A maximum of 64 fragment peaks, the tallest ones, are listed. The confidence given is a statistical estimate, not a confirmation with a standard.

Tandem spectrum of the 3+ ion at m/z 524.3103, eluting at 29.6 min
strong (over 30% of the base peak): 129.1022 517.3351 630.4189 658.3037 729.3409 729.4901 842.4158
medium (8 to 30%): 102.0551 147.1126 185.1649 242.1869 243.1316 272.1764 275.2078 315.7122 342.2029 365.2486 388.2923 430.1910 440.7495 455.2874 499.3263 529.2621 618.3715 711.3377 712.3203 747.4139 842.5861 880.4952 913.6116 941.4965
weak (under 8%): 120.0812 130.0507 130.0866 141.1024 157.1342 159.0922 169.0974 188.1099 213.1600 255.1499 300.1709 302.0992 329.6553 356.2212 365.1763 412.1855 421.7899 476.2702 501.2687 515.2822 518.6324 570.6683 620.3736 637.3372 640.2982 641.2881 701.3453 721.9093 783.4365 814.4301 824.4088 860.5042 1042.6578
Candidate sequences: {"KGDEVEAIVLEIKK": "secure"}
Mods: none
Calculated monoisotopic mass: 1569.8978 Da
Mass error: +7.2 ppm
Explained intensity: 80%
Bonds covered: 11 of 13
Protein's organism: Akkermansia muciniphila
Neutral mass: 1569.909 Da
What each peak is:
102.0551 immonium E
129.1022 y1-H2O
130.0866 y1-NH3
147.1126 y1
169.0974 b2-NH3
185.1649 int(IV-CO)
213.1600 int(IV)
242.1869 int(IK)
275.2078 y2
302.0992 int(GDE)
315.7122 y5^2
329.6553 b6^2
342.2029 int(VLE)
356.2212 int(LEI)
365.1763 b7^2
365.2486 y6^2
388.2923 y3
412.1855 b4-H2O
421.7899 y7^2
430.1910 b4
455.2874 int(IVLE)
499.3263 y4-H2O
501.2687 a5
517.3351 y4
518.6324 prec-NH3^3
529.2621 b5
630.4189 y5
640.2982 b6-H2O
658.3037 b6
701.3453 a7
711.3377 b7-H2O
712.3203 b7-NH3
721.9093 y13^2
729.3409 b7
729.4901 y6
814.4301 a8
824.4088 b8-H2O
842.4158 b8
913.6116 y8
941.4965 b9
1042.6578 y9

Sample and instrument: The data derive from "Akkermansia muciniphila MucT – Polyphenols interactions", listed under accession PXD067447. The sample under study is from Akkermansia muciniphila ATCC BAA-835. Sample conditions: strain: MucT (ATCC BAA-835); material: cells; medium: basal medium; treatment: vehicle control; time: 12 h. Digestion of the proteins employed trypsin. The fragmentation method was HCD, and the measurements were made on Orbitrap Exploris 480.